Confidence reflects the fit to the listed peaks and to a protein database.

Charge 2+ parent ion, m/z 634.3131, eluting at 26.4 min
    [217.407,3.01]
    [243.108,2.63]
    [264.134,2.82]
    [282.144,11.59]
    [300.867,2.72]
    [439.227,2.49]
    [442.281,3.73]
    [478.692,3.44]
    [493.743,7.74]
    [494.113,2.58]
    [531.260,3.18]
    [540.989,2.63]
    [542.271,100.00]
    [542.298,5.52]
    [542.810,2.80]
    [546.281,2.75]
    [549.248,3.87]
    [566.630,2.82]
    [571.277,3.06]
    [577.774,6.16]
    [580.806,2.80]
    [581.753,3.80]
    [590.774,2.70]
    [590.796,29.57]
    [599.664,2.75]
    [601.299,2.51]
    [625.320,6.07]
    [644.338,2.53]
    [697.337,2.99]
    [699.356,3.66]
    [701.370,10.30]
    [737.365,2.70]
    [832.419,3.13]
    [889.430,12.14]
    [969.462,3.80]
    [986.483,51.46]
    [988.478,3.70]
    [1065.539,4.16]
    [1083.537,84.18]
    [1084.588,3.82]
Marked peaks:
243.108 int NQ
264.134 b3-H2O
282.144 b3
493.743 y9²⁺
531.260 y4
542.271 y10²⁺
549.248 b6-H2O
590.796 y11²⁺
701.370 y6
737.365 b8
832.419 y7
889.430 y8
969.462 y9-NH3
986.483 y9
1083.537 y10
ID: SPPPGMGLNQNR
Certainty: 0.99
Also possible: none
Calculated monoisotopic mass: 1266.6139 Da
Explained intensity: 79%
Bond coverage: 7 of 11
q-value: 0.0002
Order taken from the database: G7-L8, N9-R12

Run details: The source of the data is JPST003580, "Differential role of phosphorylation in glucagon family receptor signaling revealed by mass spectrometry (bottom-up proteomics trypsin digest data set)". The sample analysed here came from Homo sapiens. Recorded for this sample: strain: FreeStyle 293-F; material: cells; treatment: biotinylated GCGR antagonist; dose: 1 µM; time: 10 min. Cleavage enzyme: trypsin.